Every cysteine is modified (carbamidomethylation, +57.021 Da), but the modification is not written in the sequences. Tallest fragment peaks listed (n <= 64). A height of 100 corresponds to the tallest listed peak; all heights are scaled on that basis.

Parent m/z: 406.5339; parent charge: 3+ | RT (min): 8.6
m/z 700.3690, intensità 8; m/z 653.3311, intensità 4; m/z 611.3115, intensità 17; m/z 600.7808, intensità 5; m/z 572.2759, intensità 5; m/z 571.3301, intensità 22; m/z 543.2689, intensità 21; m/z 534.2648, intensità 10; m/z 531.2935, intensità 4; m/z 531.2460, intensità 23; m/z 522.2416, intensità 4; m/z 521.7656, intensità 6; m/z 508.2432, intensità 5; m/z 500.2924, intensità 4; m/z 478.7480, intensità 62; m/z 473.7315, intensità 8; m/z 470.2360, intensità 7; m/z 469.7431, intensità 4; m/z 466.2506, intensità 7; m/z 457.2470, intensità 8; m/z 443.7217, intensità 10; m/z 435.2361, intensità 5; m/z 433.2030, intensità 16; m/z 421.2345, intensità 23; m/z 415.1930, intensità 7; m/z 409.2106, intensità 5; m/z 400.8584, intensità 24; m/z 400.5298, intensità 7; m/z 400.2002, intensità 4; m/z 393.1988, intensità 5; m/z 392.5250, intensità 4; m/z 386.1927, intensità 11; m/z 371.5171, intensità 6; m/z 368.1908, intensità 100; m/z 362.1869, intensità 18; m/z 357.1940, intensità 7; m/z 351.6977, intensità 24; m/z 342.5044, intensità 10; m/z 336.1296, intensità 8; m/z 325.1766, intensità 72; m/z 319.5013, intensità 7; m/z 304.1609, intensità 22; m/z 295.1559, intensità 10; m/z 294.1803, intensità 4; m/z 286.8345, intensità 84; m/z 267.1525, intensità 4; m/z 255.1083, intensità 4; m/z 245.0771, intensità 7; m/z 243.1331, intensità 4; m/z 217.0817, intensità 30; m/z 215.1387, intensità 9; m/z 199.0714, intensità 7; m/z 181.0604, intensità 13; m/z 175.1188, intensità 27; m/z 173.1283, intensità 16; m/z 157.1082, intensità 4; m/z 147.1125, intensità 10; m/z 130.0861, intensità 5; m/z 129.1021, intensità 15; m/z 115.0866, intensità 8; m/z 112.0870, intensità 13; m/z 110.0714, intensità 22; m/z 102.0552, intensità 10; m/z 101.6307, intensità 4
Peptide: DEDRLREER (prob. 0.99)
Modified residues: none
Monoisotopic mass: 1216.5796 Da
Precursor error: +0.2 ppm
Explained intensity: 62%
Source protein: Epsin-1 (EPN1, Q9Y6I3)
Location: 136-144
Observed mass: 1216.580 Da
Order not shown by the fragments: none
Peaks accounted for: 102.0552 -> Imm-E, 112.0870 -> Imm-R-NH3, 157.1082 -> y1-H2O, 175.1188 -> y1, 217.0817 -> a2, 245.0771 -> b2, 286.8345 -> y6+++, 295.1559 -> y4++, 304.1609 -> y2, 325.1766 -> y7+++, 351.6977 -> y5++, 368.1908 -> y8+++, 393.1988 -> b6++, 400.5298 -> precursor-H2O+++, 400.8584 -> precursor-NH3+++, 415.1930 -> y3-H2O, 421.2345 -> y6-NH3++, 433.2030 -> y3, 478.7480 -> y7-NH3++, 522.2416 -> b8++, 543.2689 -> y8-NH3++, 572.2759 -> y4-NH3

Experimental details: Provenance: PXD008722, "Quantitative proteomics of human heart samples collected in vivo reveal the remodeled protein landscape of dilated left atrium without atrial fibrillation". The biological source of the sample is Homo sapiens. The sample: material: right atrium biopsy; clinical group: mitral valve regurgitation; fraction: 3. Protease for the digest: trypsin. Instrument: Q Exactive; fragmentation: HCD.